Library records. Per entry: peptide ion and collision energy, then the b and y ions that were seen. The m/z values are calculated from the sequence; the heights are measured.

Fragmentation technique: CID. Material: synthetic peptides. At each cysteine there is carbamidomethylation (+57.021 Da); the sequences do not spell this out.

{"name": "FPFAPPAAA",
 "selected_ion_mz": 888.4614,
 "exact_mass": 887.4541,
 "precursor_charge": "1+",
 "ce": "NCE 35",
 "moz": [245.1284,329.1819,392.1969,426.2347,463.2340,497.2718,560.2867,644.3402,657.3395,728.3766,741.3930,799.4138],
 "rel_int": [0.01,0.05,0.01,1.00,0.03,0.11,0.05,0.02,0.02,0.15,0.03,0.49],
 "assignment": ["b2","y4","b3","y5","b4","y6","b5","y7","b6","b7","y8","b8"]}

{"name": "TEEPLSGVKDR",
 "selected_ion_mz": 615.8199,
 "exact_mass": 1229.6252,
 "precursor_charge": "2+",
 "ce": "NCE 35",
 "moz": [175.1190,231.0975,287.6690,290.1459,331.1850,360.1401,418.2408,436.2534,457.1929,471.2505,500.7747,517.3093,565.2960,570.2770,574.3307,657.3090,661.3628,714.3304,774.4468,813.3989,871.4996,941.4938,1000.5422,1056.5208,1129.5848],
 "rel_int": [0.05,0.18,0.01,0.05,0.05,0.13,0.11,1.00,0.03,0.03,0.51,0.06,0.08,0.13,0.27,0.05,0.36,0.03,0.09,0.06,0.92,0.01,0.15,0.26,0.01],
 "assignment": ["y1","b2","y5^2+","y2","y6^2+","b3","y3","y8^2+","b4","b9^2+","y9^2+","y4","y10^2+","b5","y5","b6","y6","b7","y7","b8","y8","b9","y9","b10","y10"]}

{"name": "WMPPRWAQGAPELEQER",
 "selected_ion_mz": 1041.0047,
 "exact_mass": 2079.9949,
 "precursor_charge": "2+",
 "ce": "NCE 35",
 "moz": [304.1616,318.1271,415.1798,432.2201,486.2433,512.2326,527.2580,555.7687,561.2627,591.2873,614.3018,668.3337,674.3468,704.3350,785.3920,825.3983,833.9185,854.4130,882.4448,889.4276,900.4421,925.4501,947.9651,953.9489,971.4792,1028.5007,1053.5087,1110.5302,1156.5593,1181.5673,1227.5964,1278.6201,1407.6626,1413.6757,1520.7467,1569.7769,1649.7893,1666.8296,1763.8823,1777.8479,1906.8905],
 "rel_int": [0.01,0.02,0.06,0.31,0.02,0.01,0.01,0.01,0.05,0.04,0.01,0.11,0.67,0.01,0.08,0.09,0.10,0.12,1.00,0.02,0.52,0.11,0.13,0.03,0.15,0.32,0.11,0.11,0.13,0.43,0.35,0.03,0.70,0.75,0.13,0.01,0.58,0.02,0.02,0.04,0.46],
 "assignment": ["y2","b2","b3","y3","y8^2+","b4","b8^2+","b9^2+","y4","b10^2+","y11^2+","b5","y5","b12^2+","y13^2+","b14^2+","y14^2+","b6","y15^2+","b15^2+","y7","b7","y16^2+","b16^2+","y8","y9","b8","b9","y10","b10","y11","b11","b12","y12","b13","y13","b14","y14","y15","b15","b16"]}